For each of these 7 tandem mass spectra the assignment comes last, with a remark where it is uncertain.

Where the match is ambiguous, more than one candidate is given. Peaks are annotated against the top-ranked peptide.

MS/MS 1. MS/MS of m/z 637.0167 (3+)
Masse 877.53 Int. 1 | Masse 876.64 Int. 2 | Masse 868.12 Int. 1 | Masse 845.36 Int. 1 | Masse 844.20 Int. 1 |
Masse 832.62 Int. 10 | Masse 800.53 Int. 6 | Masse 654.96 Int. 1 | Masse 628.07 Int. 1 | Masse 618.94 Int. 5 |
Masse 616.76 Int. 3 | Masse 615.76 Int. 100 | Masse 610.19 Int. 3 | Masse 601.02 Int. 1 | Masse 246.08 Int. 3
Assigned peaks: no ion series assigned
Top hit: no reliable match

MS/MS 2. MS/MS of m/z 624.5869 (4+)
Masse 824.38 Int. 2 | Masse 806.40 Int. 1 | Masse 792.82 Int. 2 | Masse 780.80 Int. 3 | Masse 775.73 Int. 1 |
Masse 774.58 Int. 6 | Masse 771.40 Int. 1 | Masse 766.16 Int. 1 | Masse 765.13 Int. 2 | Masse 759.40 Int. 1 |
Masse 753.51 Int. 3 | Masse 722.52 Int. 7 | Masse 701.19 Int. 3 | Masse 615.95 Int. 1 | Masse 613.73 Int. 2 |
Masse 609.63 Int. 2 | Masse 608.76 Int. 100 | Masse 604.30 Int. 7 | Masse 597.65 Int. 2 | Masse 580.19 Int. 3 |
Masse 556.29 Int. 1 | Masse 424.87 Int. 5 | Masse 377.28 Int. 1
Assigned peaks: [(424.87, "y5++"), (608.76, "y8++"), (722.52, "y16+++"), (753.51, "b5-H2O+")]
Top hit: [+229.1629]-TPQNTITM[+15.9949]FRPDK[+229.1629]NMAR (confidence 95%)

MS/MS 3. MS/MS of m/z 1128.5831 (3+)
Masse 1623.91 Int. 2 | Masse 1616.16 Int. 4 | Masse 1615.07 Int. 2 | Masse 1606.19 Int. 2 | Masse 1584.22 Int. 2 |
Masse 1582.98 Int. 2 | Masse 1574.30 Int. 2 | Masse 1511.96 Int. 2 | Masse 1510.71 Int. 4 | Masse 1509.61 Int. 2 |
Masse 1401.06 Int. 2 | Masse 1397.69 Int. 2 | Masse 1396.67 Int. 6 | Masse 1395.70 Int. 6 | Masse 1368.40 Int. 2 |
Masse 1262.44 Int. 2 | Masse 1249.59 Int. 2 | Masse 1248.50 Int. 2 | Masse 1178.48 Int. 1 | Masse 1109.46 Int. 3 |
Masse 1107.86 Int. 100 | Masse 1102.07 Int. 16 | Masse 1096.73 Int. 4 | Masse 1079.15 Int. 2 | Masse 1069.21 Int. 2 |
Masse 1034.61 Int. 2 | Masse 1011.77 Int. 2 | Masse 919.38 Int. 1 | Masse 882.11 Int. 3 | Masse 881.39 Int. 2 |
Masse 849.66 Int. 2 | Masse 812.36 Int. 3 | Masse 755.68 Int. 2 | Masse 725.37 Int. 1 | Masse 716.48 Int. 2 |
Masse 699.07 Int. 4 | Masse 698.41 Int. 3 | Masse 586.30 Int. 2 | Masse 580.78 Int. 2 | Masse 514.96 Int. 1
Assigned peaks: no ion series assigned
Top hit: unassigned

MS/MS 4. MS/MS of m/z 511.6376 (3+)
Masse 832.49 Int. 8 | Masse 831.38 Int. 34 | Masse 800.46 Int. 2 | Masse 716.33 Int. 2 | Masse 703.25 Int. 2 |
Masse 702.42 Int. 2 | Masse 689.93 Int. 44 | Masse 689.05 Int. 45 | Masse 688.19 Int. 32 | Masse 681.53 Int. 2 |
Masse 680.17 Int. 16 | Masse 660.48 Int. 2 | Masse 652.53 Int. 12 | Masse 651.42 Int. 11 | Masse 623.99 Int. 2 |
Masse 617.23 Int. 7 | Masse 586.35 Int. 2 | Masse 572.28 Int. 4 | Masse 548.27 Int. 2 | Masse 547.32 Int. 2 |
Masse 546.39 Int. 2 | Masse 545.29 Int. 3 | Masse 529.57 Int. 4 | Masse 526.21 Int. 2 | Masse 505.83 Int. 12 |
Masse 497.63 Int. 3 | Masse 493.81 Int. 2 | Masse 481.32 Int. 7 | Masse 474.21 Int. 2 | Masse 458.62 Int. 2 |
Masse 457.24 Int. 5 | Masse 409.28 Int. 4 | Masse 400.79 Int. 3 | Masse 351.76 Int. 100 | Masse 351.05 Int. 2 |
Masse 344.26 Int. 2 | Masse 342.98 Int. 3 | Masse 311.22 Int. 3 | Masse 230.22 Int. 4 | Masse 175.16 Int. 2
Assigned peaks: [(351.76, "y4++"), (409.28, "y5++"), (623.99, "y9++"), (457.24, "b3+"), (617.23, "b4+"), (716.33, "b5+"), (831.38, "b6+"), (651.42, "b8++"), (680.17, "b9++"), (572.28, "y3-NH3+"), (505.83, "parent-H2O+++"), (832.49, "b6+ M+1")]
Top hit: [+229.1629]-GGLC[+57.0215]VDLK[+229.1629]GR (confidence 99%)

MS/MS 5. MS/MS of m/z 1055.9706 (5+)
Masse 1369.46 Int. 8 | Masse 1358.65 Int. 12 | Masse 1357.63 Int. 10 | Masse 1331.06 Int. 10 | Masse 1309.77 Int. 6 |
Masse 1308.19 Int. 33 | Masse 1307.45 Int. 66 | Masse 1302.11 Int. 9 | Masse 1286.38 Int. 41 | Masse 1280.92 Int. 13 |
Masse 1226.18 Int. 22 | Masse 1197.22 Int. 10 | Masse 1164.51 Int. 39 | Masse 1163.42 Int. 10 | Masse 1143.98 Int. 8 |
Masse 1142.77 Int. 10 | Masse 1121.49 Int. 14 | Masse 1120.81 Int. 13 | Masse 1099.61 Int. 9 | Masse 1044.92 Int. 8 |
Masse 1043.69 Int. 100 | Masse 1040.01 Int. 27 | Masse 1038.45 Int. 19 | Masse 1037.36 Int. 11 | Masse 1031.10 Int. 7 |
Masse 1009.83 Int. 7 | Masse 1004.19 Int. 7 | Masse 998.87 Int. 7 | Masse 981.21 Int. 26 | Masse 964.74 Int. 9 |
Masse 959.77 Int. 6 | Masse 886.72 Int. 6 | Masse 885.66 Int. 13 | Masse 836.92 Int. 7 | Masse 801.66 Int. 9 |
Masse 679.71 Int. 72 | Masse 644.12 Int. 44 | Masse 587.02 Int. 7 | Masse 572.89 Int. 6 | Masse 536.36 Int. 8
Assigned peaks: no ion series assigned
Top hit: not identified

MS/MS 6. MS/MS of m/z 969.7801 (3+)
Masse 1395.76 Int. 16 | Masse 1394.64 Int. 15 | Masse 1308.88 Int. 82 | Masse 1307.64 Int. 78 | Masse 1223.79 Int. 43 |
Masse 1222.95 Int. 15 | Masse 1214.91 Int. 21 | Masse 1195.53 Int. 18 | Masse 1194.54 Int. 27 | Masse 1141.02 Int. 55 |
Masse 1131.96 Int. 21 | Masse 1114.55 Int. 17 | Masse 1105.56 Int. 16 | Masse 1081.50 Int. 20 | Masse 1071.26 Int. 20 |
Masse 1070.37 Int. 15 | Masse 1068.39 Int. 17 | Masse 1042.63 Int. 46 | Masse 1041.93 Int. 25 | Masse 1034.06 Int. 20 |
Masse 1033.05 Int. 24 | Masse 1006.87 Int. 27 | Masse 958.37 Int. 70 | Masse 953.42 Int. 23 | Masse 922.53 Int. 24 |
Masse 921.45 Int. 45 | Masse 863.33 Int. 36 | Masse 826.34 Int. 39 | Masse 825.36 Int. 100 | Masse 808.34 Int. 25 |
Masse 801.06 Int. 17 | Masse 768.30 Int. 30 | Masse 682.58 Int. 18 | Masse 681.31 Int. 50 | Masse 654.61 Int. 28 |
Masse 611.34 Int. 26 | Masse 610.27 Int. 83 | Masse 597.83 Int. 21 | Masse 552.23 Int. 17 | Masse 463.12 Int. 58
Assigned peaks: [(463.12, "y3+"), (610.27, "y4+"), (681.31, "y5+"), (768.30, "y6+"), (825.36, "y7+"), (953.42, "y9+"), (1068.39, "y10+"), (801.06, "y15++"), (808.34, "b5+"), (921.45, "b6+"), (1081.50, "b7+"), (1194.54, "b8+"), (597.83, "b8++"), (1307.64, "b9+"), (1394.64, "b10+"), (863.33, "b13++"), (1006.87, "b16++"), (1070.37, "b18++"), (1222.95, "b21++"), (1033.05, "b17-H2O++"), (611.34, "y4+ M+1"), (826.34, "y7+ M+1"), (922.53, "b6+ M+1"), (1195.53, "b8+ M+1"), (1395.76, "b10+ M+1")]
Top hit: [+229.1629]-VAC[+57.0215]TFLC[+57.0215]LLSNDTDDGAGSAFC[+57.0215]QR (confidence 99%)

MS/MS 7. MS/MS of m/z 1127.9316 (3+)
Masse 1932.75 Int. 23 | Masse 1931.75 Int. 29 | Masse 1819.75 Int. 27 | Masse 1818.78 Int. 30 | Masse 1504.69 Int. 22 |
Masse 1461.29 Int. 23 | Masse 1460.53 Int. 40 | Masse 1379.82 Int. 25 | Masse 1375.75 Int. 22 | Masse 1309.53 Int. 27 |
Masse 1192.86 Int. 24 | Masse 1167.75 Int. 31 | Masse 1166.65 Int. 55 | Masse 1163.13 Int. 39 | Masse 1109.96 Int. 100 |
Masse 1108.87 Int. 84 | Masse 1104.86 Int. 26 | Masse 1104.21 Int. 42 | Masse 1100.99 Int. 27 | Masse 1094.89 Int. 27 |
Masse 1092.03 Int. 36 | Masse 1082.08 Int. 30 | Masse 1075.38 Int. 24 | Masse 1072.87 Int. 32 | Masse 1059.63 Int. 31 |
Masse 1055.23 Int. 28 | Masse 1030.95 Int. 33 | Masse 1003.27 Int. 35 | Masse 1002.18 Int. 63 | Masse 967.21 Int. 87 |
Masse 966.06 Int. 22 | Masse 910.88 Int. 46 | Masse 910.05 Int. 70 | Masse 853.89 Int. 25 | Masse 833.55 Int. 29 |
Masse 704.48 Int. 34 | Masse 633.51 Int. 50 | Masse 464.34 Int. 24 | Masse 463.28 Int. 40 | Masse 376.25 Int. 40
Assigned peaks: no ion series assigned
Top hit: unidentified

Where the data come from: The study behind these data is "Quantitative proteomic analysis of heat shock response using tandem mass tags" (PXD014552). Biological source: Saccharomyces cerevisiae. Fragment m/z values are accurate only to about 0.5.